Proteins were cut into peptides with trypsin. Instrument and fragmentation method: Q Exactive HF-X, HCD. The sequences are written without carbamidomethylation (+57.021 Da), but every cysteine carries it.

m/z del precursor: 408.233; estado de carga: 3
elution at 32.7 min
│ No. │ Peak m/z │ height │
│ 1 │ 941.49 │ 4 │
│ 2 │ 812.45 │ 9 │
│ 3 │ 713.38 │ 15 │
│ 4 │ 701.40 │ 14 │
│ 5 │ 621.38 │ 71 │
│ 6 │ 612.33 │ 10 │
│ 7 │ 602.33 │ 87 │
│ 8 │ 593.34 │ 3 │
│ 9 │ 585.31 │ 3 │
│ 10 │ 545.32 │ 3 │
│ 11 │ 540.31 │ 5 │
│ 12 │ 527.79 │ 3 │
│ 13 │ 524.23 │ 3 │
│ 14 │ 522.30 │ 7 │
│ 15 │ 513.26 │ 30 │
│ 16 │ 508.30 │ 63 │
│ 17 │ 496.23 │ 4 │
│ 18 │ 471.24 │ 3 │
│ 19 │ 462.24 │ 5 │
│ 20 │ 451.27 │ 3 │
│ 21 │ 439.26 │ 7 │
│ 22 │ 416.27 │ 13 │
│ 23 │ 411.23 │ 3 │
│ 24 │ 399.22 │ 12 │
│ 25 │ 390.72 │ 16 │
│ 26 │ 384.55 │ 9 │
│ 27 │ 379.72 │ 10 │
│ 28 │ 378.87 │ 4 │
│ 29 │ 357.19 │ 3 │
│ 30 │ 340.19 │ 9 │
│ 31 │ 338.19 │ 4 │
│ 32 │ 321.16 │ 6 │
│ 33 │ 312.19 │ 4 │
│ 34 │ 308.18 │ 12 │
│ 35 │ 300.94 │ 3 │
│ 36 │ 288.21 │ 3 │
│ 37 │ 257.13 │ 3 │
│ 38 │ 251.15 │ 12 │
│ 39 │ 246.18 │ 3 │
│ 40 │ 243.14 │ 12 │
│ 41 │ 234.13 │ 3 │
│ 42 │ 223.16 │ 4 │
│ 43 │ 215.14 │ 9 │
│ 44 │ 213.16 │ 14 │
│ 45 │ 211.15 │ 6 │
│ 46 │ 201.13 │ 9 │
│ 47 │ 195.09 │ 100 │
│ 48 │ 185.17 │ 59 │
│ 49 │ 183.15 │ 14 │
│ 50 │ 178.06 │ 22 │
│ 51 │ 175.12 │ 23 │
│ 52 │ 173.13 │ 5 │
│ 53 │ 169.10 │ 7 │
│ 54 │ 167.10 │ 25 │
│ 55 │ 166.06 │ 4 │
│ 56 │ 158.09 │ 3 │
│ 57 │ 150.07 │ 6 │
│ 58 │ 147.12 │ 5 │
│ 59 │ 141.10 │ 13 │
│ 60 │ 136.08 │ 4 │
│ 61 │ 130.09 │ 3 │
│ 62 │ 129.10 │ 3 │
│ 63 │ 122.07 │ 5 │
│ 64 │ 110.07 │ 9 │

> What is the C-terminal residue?
R = arginine.

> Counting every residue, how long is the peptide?
Residue count: 11.

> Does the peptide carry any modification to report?
Negative.

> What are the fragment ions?
175.12 y1 +R
399.22 y3 +SH
513.26 y4 +N
257.13 y4²⁺
612.33 y5 +V
713.38 y6 +T
357.19 y6²⁺
812.45 y7 +V
941.49 y8 +E
527.79 y9²⁺ +L
384.55 y10³⁺ +P
169.10 b2 +AP
411.23 b4 +LE
158.09 y1-NH3
462.24 y8-H2O²⁺
593.34 b6-H2O
141.10 a2
110.07 imm(H)

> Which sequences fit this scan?
APLEVTVNSHR (high, 90%)
Probable second peptide in the scan: LVGEGIAR (2+, m/z 407.75): b2 213.16, y4 416.27, y5 545.32, y6 602.33, y7 701.40